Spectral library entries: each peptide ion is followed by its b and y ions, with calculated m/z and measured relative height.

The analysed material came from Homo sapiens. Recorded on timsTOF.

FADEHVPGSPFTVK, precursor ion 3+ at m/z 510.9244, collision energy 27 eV
350.158 -- 82 <b6++>
494.297 -- 61 <y4>
591.350 -- 30 <y5>
599.317 -- 93 <y11++>
600.241 -- 100 <b5>
692.349 -- 68 <y13++>
699.310 -- 85 <b6>
832.456 -- 59 <y8>

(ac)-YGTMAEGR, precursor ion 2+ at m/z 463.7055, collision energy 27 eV
263.103 -- 63 <b2>
361.183 -- 100 <y3>
432.220 -- 51 <y4>
563.261 -- 80 <y5>
664.308 -- 41 <y6>
752.292 -- 39 <b7>

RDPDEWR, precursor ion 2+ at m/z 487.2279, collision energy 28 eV
272.135 -- 50 <b2>
361.198 -- 75 <y2>
484.215 -- 21 <b4>
490.241 -- 52 <y3>
613.258 -- 100 <b5>
702.321 -- 45 <y5>
817.348 -- 17 <y6>

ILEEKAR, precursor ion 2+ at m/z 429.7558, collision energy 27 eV
227.175 -- 13 <b2>
374.251 -- 6 <y3>
503.294 -- 37 <y4>
613.356 -- 26 <b5>
632.336 -- 100 <y5>
745.420 -- 61 <y6>

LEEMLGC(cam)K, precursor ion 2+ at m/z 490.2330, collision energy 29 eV
243.134 -- 36 <b2>
307.143 -- 29 <y2>
364.165 -- 45 <y3>
372.177 -- 40 <b3>
477.249 -- 48 <y4>
503.217 -- 18 <b4>
608.289 -- 97 <y5>
737.332 -- 100 <y6>
833.353 -- 13 <b7>
866.375 -- 71 <y7>

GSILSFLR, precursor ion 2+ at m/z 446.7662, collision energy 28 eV
258.145 -- 7 <b3>
288.203 -- 10 <y2>
435.271 -- 17 <y3>
522.303 -- 100 <y4>
635.388 -- 94 <y5>
748.472 -- 12 <y6>